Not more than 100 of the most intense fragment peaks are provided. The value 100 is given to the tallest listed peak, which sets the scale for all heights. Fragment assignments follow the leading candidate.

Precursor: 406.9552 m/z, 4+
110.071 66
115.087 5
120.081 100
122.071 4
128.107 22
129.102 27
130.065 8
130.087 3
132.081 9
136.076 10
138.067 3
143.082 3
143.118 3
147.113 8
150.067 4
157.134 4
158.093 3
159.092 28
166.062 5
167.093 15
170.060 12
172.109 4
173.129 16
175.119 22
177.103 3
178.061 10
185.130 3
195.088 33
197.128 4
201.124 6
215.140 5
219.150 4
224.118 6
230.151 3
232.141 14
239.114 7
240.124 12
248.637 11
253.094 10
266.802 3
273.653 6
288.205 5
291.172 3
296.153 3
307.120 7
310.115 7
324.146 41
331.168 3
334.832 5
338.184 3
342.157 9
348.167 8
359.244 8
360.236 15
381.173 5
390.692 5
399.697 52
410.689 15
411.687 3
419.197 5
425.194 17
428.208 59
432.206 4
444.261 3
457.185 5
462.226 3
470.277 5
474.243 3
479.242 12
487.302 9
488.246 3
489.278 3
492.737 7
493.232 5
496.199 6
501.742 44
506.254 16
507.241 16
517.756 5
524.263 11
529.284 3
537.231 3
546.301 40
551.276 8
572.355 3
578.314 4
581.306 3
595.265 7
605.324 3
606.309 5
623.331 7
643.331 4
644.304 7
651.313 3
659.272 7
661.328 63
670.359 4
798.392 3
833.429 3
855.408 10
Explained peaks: 175.12 (y1 +R); 232.14 (y2 +G); 360.24 (y3 +K); 489.28 (y4 +E); 546.30 (y5 +G); 273.65 (y5^2); 661.33 (y6 +D); 331.17 (y6^2); 798.39 (y7 +H); 399.70 (y7^2); 266.80 (y7^3); 855.41 (y8 +G); 428.21 (y8^2); 501.74 (y9^2 +F); 334.83 (y9^3); 551.28 (y10^2 +V); 324.15 (b2 +WH); 425.19 (b3 +T); 524.26 (b4 +V); 623.33 (b5 +V); 158.09 (y1-NH3); 172.11 (y3-NH3^2); 644.30 (y6-NH3); 390.69 (y7-H2O^2); 492.74 (y9-H2O^2); 493.23 (y9-NH3^2); 506.25 (b4-H2O); 605.32 (b5-H2O); 296.15 (a2); 167.09 (internal GH-CO); 173.13 (internal TV-CO); 195.09 (internal GH); 201.12 (internal TV); 239.11 (internal HT); 253.09 (internal HD); 310.12 (internal GHD); 338.18 (internal HTV); 342.16 (internal FGH); 457.19 (internal FGHD); 110.07 (Imm-H); 120.08 (Imm-F); 159.09 (Imm-W)
Suggested sequence: WHTVVFGHDGEKGR
P(correct): 99%
Monoisotopic mass: 1623.7906 Da; Backbone bonds with an ion: 12 of 13; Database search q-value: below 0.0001; Protein match: Laminin subunit alpha-3 (LAMA3, Q16787); Residues: 3068-3081; Protein's organism: Homo sapiens; Neutral mass: 1623.792 Da

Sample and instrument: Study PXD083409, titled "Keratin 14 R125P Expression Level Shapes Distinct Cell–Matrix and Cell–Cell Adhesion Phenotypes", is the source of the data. This one is from Homo sapiens. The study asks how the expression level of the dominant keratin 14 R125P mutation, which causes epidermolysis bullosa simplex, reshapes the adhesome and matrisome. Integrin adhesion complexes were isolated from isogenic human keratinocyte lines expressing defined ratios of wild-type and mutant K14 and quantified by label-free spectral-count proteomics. Sample details: material: integrin adhesion complexes from keratinocytes; time: 72 h culture; extract: DTBP-crosslinked integrin adhesion complex isolation, in-gel trypsin digestion. Proteins were proteolysed with trypsin. Recorded on Q Exactive HF.